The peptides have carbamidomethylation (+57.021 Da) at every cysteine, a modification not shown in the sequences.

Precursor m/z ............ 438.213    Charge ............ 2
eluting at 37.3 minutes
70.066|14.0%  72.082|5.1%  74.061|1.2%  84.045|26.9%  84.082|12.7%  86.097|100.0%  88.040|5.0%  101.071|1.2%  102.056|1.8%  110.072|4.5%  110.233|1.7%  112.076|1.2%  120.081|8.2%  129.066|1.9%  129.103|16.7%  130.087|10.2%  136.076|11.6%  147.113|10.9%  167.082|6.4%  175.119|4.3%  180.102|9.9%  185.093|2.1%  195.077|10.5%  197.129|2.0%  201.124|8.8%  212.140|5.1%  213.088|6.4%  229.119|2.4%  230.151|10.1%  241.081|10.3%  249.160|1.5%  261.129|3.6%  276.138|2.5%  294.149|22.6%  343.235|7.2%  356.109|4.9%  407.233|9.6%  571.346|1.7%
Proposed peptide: (pyro)-QEDLIM(ox)K [very high, 99%]
Elemental formula: C37H62N8O14S
Calculated mass: 874.4106 Da
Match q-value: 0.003
Source protein: Transcription initiation factor TFIID subunit 7 (TAF7, Q15545)
Protein positions: 302-308
Protein's organism: Homo sapiens
Precursor neutral mass: 874.411 Da
Fragment ions:
* 147.11 = y1
* 294.15 = y2
* 407.23 = y3
* 241.08 = b2
* 356.11 = b3
* 129.10 = y1-H2O
* 130.09 = y1-NH3
* 230.15 = y2-CH4SO
* 276.14 = y2-H2O
* 343.24 = y3-CH4SO
* 571.35 = y5-CH4SO
* 84.05 = a1
* 213.09 = a2
* 201.12 = DL-CO internal
* 229.12 = DL internal
* 261.13 = IM(ox) internal
* 84.08 = immonium K-NH3
* 86.10 = immonium L/I
* 88.04 = immonium D
* 101.07 = immonium Q
* 102.06 = immonium E

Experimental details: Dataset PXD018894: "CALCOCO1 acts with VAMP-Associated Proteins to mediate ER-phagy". This sample is of Homo sapiens origin. Sample conditions: strain: Flp-In T-REx HEK293; material: cell lysate; genotype: stable expression of EGFP-CALCOCO1; treatment: bait: EGFP-CALCOCO1; extract: GFP immunoprecipitate. Protein digestion was performed with trypsin. Mass spectrometer: Q Exactive. Fragmentation method: HCD.